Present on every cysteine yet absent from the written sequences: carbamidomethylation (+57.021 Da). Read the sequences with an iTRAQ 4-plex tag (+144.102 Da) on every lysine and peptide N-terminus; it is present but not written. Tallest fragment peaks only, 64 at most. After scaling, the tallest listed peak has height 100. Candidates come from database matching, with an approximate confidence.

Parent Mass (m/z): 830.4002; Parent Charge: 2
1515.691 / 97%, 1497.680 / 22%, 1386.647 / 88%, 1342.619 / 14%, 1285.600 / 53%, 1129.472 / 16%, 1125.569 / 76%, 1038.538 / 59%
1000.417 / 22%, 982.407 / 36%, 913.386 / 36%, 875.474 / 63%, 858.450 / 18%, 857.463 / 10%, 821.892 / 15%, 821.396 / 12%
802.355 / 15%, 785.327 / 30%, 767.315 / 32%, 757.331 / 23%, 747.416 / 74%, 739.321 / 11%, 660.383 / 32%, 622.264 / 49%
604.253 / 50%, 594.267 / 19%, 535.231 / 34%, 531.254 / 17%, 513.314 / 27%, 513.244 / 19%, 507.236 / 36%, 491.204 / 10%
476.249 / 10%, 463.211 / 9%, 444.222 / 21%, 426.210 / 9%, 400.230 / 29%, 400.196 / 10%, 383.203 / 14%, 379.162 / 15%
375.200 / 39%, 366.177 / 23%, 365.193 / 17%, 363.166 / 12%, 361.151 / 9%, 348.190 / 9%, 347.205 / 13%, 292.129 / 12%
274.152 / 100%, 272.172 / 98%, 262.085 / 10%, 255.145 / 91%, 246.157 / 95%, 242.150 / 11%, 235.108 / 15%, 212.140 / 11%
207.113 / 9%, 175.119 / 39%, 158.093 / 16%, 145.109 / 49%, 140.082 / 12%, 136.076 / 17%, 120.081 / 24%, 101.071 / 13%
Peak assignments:
* 101.071 = Imm-Q
* 120.081 = Imm-F
* 136.076 = Imm-Y
* 145.109 = intact tag
* 158.093 = y1-NH3
* 175.119 = y1
* 207.113 = int. SF-CO
* 235.108 = int. SF
* 242.150 = int. LQ
* 246.157 = a1
* 255.145 = y2-NH3
* 262.085 = int. TC
* 272.172 = y2
* 274.152 = b1
* 292.129 = int. YQ
* 347.205 = a2
* 348.190 = int. SFL
* 361.151 = int. SYQ-H2O
* 363.166 = int. QSF
* 375.200 = b2
* 379.162 = int. SYQ
* 383.203 = y3-NH3
* 400.230 = y3
* 476.249 = int. QSFL
* 507.236 = a3
* 513.314 = y4
* 535.231 = b3
* 594.267 = a4
* 604.253 = b4-H2O
* 622.264 = b4
* 660.383 = y5
* 747.416 = y6
* 757.331 = a5
* 767.315 = b5-H2O
* 785.327 = b5
* 821.396 = parent-H2O++
* 821.892 = parent-NH3++
* 857.463 = y7-H2O
* 858.450 = y7-NH3
* 875.474 = y7
* 913.386 = b6
* 982.407 = b7-H2O
* 1000.417 = b7
* 1038.538 = y8
* 1125.569 = y9
* 1129.472 = b8-H2O
* 1285.600 = y10
* 1386.647 = y11
Candidates:
1. ETCSYQSFLQPR | almost certain, 99%
Molecular formula: C69[13C]3H110N19[15N]O23S
Calculated monoisotopic mass: 1658.7844 Da
Intensity explained: 84%
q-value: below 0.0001
Neutral mass: 1658.786 Da
Order not fixed by the main ion series: none

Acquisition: The analysed material came from Mus musculus. The sample: material: sperm; itraq mix: Cmtm4 knockout and wild type. Enzyme: trypsin. Mass spectrometer: Q Exactive.